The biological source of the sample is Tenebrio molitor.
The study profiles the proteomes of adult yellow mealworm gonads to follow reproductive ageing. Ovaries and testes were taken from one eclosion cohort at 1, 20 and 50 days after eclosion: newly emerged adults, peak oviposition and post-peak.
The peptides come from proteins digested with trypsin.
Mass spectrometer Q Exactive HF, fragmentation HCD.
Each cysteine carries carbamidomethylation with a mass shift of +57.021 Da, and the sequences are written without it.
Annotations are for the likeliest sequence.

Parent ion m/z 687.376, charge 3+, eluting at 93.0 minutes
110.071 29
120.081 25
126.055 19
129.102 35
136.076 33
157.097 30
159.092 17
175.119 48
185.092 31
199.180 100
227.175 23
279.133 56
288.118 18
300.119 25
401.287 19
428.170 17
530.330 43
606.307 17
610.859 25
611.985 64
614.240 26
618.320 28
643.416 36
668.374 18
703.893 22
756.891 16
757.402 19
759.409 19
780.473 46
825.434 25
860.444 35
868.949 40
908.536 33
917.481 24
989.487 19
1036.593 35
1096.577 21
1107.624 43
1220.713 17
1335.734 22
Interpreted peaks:
y1: 175.119
y3: 401.287
y4: 530.330
y5: 643.416
y6: 780.473
y7: 908.536
y8: 1036.593
y9: 1107.624
y10: 1220.713
y10^2: 610.859
y11: 1335.734
y11^2: 668.374
y12^2: 703.893
y14^2: 825.434
y15^2: 868.949
y16^2: 917.481
y16^3: 611.985
b2: 227.175
y13-NH3^2: 759.409
y15-NH3^2: 860.444
b14-H2O^2: 756.891
a2: 199.180
int. PS-CO: 157.097
int. PS: 185.092
int. PSD: 300.119
int. PSDQAD: 614.240
Imm-H: 110.071
Sequence: LIPSDQADLAQQHIELIR
Confidence in the match: 0.99
Chemical formula: C90H150N26O29; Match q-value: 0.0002; Protein: Bifunctional purine biosynthesis protein ATIC (GEV33_013507, A0A8J6H7R5); Location: 81-98; Organism: Tenebrio molitor; Order not shown by the fragments: D5-Q6